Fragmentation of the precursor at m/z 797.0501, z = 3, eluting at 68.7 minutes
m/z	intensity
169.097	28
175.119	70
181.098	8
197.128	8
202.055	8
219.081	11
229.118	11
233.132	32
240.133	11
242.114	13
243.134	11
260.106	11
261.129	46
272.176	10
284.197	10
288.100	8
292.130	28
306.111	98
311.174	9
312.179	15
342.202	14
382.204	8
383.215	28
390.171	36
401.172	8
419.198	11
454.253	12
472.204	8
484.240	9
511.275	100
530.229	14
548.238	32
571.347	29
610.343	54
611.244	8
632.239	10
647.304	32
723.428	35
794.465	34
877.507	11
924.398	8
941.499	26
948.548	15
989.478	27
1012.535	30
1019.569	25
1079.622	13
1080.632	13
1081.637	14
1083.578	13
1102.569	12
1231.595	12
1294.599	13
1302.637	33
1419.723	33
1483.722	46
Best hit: SAM[Oxidation]LEVVC[Carbamidomethyl]PSSEAAM[Oxidation]ALVGAAHR (99%)
Chemical formula: C98H165N29O34S3; Theoretical neutral mass: 2388.1236 Da; Mass error: +2.0 ppm; Explained intensity: 71%; Backbone bonds with an ion: 16 of 22; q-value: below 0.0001; Protein match: Probable cell division protein WhiA (whiA, A0AAJ5VDP6); Position in protein: 146-168; Neutral mass: 2388.128 Da
Peaks accounted for: 175.119 y1, 219.081 internal AM[Oxidation], 229.118 internal EV, 233.132 internal M[Oxidation]L-CO, 242.114 b3-CH4SO, 243.134 internal LE, 260.106 internal VC[Carbamidomethyl], 261.129 internal M[Oxidation]L, 284.197 internal ALV, 288.100 b3-H2O, 306.111 b3, 312.179 y2, 342.202 internal LEV, 383.215 y3, 390.171 internal M[Oxidation]LE, 419.198 b4, 454.253 y4, 472.204 internal PSSEA, 484.240 b5-CH4SO, 511.275 y5, 530.229 b5-H2O, 548.238 b5, 610.343 y6, 647.304 b6, 723.428 y7, 794.465 y8, 941.499 y9, 1012.535 y10, 1019.569 y11-CH4SO, 1083.578 y11, 1483.722 y15

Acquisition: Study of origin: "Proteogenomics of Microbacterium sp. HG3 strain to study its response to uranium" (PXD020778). Sample species: Microbacterium sp. Sample details: strain: HG3. Digest: trypsin. The mass spectrometer was Q Exactive HF.